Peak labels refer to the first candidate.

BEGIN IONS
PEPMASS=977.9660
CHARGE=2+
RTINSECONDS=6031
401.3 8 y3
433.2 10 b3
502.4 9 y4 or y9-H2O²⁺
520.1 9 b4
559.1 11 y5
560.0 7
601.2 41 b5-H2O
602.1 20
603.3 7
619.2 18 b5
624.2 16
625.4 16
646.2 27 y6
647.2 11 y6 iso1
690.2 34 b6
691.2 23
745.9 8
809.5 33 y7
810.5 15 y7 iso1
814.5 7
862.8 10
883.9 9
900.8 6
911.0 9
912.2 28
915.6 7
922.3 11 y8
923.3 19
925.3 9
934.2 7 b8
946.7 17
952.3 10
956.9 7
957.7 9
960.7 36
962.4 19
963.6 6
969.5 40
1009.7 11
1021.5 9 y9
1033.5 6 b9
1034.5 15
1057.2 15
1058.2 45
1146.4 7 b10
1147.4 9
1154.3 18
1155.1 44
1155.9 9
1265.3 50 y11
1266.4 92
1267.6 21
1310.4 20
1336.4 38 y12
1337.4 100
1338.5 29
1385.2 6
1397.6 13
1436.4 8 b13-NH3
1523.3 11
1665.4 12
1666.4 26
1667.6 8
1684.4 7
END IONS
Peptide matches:
  [+42.0106]-M[+15.9949]ENSVAPFVLYSGTEPR | almost certain, 99%
Modified residues: acetylation on the N-terminus and oxidation on M1
Monoisotopic mass: 1953.9142 Da
Bond coverage: 10 of 16
Protein: Kelch repeat and BTB domain-containing protein 11 (Kbtbd11, Q8BNW9)
Position in protein: 1-17
Observed mass: 1953.917 Da
Residues whose order the peaks leave open: M1-N3, P7-F8, G13-T14, E15-R17

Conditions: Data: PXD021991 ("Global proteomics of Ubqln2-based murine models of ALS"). Species in the dataset: Homo sapiens and Mus musculus. The digest was prepared with trypsin. Fragmentation | CID. Expect fragment mass errors of up to 0.5 m/z.